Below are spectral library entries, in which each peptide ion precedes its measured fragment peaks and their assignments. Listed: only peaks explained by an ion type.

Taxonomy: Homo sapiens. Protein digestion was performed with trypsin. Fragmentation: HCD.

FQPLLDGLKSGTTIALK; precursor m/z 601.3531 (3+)
mz 101.071 relInt 4 id immonium Q, mz 120.081 relInt 100 id immonium F, mz 129.102 relInt 12 id y1-H2O, mz 130.086 relInt 4 id y1-NH3, mz 147.112 relInt 10 id y1, mz 183.149 relInt 16 id int(PL-CO)
mz 211.144 relInt 16 id int(PL), mz 248.140 relInt 3 id a2, mz 259.107 relInt 16 id b2-NH3, mz 260.196 relInt 6 id y2, mz 276.133 relInt 25 id b2, mz 324.228 relInt 5 id int(PLL)
mz 331.233 relInt 5 id y3, mz 439.254 relInt 8 id int(PLLD), mz 496.277 relInt 3 id int(PLLDG), mz 509.645 relInt 4 id y15 3+, mz 509.977 relInt 6 id y15 3+ isotope, mz 544.837 relInt 3 id y11 2+
mz 609.361 relInt 5 id int(PLLDGL), mz 658.892 relInt 11 id y13 2+, mz 703.433 relInt 3 id y7, mz 715.432 relInt 5 id y14 2+, mz 754.951 relInt 3 id y15-H2O 2+, mz 763.959 relInt 68 id y15 2+
mz 790.465 relInt 10 id y8, mz 819.466 relInt 3 id b16-H2O 2+, mz 918.552 relInt 6 id y9, mz 1088.672 relInt 4 id y11, mz 1203.698 relInt 6 id y12, mz 1316.765 relInt 4 id y13
Conf.: confident

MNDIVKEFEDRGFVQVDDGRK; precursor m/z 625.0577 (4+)
mz 101.071 relInt 29 id immonium Q, mz 104.053 relInt 95 id immonium M, mz 120.081 relInt 37 id immonium F, mz 129.102 relInt 37 id y1-H2O, mz 201.123 relInt 17 id int(DI-CO), mz 229.117 relInt 13 id int(DI)
mz 230.077 relInt 17 id int(ND), mz 238.134 relInt 14 id y4 2+, mz 246.090 relInt 27 id b2, mz 343.160 relInt 22 id int(NDI), mz 360.234 relInt 42 id y3, mz 361.117 relInt 45 id b3
mz 474.201 relInt 13 id b4, mz 475.261 relInt 41 id y4, mz 590.288 relInt 100 id y5, mz 642.320 relInt 21 id y16 3+, mz 675.345 relInt 14 id y17 3+, mz 689.356 relInt 56 id y6
mz 751.380 relInt 34 id y19 3+, mz 789.396 relInt 36 id y20 3+, mz 789.728 relInt 62 id y20 3+ isotope, mz 791.370 relInt 26 id b13 2+, mz 817.412 relInt 14 id y7, mz 834.408 relInt 18 id y14 2+
mz 834.906 relInt 20 id y14 2+ isotope, mz 840.905 relInt 37 id b14 2+, mz 841.406 relInt 42 id b14 2+ isotope, mz 890.424 relInt 14 id y15-NH3 2+, mz 898.930 relInt 27 id y15 2+, mz 904.933 relInt 25 id b15 2+
mz 962.979 relInt 22 id y16 2+
Conf.: confident

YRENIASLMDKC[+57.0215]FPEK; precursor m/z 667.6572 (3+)
mz 104.053 relInt 28 id immonium M, mz 120.081 relInt 46 id immonium F, mz 129.102 relInt 100 id y1-H2O, mz 130.086 relInt 40 id y1-NH3, mz 136.076 relInt 38 id immonium Y, mz 147.113 relInt 41 id y1
mz 199.108 relInt 15 id int(PE-CO), mz 227.103 relInt 27 id int(PE), mz 258.145 relInt 16 id y2-H2O, mz 373.208 relInt 66 id y3, mz 520.278 relInt 24 id y4, mz 563.257 relInt 67 id b4
mz 648.349 relInt 34 id a5, mz 676.341 relInt 51 id b5, mz 680.306 relInt 20 id y5, mz 719.385 relInt 15 id a6, mz 747.378 relInt 34 id b6, mz 806.416 relInt 19 id a7
mz 808.402 relInt 19 id y6, mz 816.398 relInt 42 id b7-H2O, mz 834.409 relInt 59 id b7, mz 919.501 relInt 34 id a8, mz 923.428 relInt 29 id y7, mz 947.495 relInt 28 id b8
mz 1054.470 relInt 19 id y8, mz 1193.562 relInt 22 id b10
Conf.: confident